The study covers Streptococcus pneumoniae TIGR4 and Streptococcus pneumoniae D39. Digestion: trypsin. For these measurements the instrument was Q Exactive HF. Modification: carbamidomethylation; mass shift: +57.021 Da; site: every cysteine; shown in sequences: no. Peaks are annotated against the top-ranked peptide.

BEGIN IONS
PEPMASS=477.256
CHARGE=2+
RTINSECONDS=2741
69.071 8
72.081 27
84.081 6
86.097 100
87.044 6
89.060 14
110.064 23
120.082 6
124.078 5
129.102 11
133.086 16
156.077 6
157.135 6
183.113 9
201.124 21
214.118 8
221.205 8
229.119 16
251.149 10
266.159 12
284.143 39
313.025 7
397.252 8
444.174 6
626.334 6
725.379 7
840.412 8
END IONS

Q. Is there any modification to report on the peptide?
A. No modification to report.

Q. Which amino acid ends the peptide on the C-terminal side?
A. K, that is, lysine.

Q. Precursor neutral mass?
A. Neutral mass = 2 × (m/z − 1.00728) = 952.497 Da.

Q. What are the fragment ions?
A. y3+ = 397.252, y5+ = 626.334, y7+ = 840.412, b2+ = 229.119, y1-H2O+ = 129.102, y2-H2O+ = 266.159, a2+ = 201.124, int(VN) = 214.118, int(LH) = 251.149, int(DVND) = 444.174, Imm-V = 72.081, Imm-K-NH3 = 84.081, Imm-L/I = 86.097

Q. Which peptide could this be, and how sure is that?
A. IDVNDLHK
How sure: secure

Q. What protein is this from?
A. Amino acid ABC transporter, ATP-binding protein (SPD_1099, A0A0H2ZPL5, Streptococcus pneumoniae), residues 6 to 13.

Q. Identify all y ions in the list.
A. y3, y5 and y7.